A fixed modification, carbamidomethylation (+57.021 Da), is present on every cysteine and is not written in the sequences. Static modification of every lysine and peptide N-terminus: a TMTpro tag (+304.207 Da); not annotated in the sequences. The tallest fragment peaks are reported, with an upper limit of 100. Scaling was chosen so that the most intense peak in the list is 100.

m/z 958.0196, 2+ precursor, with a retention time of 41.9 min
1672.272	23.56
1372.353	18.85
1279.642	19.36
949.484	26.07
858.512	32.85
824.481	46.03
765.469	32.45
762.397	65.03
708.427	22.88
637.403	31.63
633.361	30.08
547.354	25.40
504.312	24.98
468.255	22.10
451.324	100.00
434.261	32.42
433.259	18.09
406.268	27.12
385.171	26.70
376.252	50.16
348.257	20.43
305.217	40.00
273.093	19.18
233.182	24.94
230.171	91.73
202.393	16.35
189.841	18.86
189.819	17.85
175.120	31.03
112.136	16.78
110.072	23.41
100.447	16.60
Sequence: AQEEWTTGAWK
Conf.: firm, 99%
Modified residues: only the fixed ones | Elemental formula: C75[13C]14H133N17[15N]4O25 | Precursor mass error: +5.9 ppm | Cleavages seen: 8 of 10 | Protein: Secretory carrier-associated membrane protein 5 (Scamp5, Q9JKD3) | Protein positions: 186-196 | Observed mass: 1914.025 Da | Order taken from the database: W5-T7
Ion assignments:
m/z 305.217: tag ion
m/z 348.257: a1
m/z 376.252: b1
m/z 451.324: y1
m/z 504.312: b2
m/z 633.361: b3
m/z 637.403: y2
m/z 708.427: y3
m/z 762.397: b4
m/z 765.469: y4
m/z 949.484: precursor-NH3²⁺

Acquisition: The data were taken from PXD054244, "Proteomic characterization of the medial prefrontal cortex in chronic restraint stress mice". Biological source: Mus musculus. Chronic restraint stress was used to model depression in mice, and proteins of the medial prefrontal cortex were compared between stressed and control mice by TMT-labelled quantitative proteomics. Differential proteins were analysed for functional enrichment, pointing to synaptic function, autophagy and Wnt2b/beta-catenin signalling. Sample conditions: material: medial prefrontal cortex. Proteolysis: trypsin. Spectra from Orbitrap Fusion Lumos.